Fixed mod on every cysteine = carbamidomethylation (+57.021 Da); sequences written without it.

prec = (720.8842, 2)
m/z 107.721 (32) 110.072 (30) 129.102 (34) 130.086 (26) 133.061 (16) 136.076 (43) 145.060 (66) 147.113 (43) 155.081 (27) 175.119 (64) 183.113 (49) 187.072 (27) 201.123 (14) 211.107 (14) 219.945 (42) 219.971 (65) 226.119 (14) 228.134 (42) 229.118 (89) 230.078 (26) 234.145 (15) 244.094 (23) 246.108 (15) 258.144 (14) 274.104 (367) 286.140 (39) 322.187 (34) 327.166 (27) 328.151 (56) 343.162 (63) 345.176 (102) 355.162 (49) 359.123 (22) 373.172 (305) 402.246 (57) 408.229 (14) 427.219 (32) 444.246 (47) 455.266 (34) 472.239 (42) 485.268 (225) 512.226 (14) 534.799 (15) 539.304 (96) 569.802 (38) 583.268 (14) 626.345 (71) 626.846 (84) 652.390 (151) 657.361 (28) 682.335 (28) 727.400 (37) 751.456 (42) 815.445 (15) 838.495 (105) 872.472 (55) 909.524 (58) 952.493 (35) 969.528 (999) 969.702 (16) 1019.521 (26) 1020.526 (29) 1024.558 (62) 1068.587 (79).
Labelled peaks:
y1 +R: 175.119
y6: 652.390
y7 +Y: 815.445
y7++: 408.229
y8 +G: 872.472
y9 +P: 969.528
y9++: 485.268
y10 +V: 1068.587
y10++: 534.799
b2 +SG: 145.060
b3 +Q[+0.9840]: 274.104
b4 +V: 373.172
b5 +V: 472.239
y9-NH3: 952.493
b4-H2O: 355.162
a3: 246.108
a4: 345.176
a5: 444.246
int. PG: 155.081
int. GQ[+0.9840]: 187.072
int. Q[+0.9840]V-CO: 201.123
int. Q[+0.9840]V: 229.118
int. GQ[+0.9840]V: 286.140
int. PGYGH: 512.226
imm H: 110.072
imm Y: 136.076
Putative peptide: SGQ[+0.9840]VVPGYGHAVLR
Probability correct: 99%
Modifications: deamidation on Q3 | Molecular formula: C64H101N19O19 | Monoisotopic mass: 1439.7521 Da | Explained intensity: 66% | Cleavages seen: 8 of 13 | Stretches of unproven order: S1-G2, G9-L13

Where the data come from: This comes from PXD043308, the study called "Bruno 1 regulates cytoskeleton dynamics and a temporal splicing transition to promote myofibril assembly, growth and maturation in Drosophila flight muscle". Species of origin: Drosophila melanogaster. Recorded for this sample: material: flight muscle. Enzymatic digestion was performed using trypsin. Spectra were recorded on Q Exactive HF using HCD fragmentation.